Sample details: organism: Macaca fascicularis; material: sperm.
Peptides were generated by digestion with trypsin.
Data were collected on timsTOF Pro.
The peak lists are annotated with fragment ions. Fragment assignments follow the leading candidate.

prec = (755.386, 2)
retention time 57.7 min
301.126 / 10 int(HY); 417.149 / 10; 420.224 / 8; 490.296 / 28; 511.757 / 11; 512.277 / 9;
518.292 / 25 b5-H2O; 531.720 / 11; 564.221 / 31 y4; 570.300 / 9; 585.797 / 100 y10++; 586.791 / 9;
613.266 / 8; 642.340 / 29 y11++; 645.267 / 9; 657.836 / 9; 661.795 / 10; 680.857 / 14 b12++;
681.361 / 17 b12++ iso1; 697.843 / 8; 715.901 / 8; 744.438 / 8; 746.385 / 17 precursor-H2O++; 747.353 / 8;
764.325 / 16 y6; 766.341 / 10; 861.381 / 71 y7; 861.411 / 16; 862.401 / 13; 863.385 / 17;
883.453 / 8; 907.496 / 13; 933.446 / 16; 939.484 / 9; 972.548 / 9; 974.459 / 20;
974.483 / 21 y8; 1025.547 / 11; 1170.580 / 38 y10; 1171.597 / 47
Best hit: EPIPVLPTVHYNM (confidence 99%)
Mods: none
Calculated mass: 1508.7697 Da
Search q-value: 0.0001
Neutral mass: 1508.757 Da
Peptide ends: one end was not made by the enzyme
Order taken from the database: E1-P2, P4-V5, T8-V9, H10-N12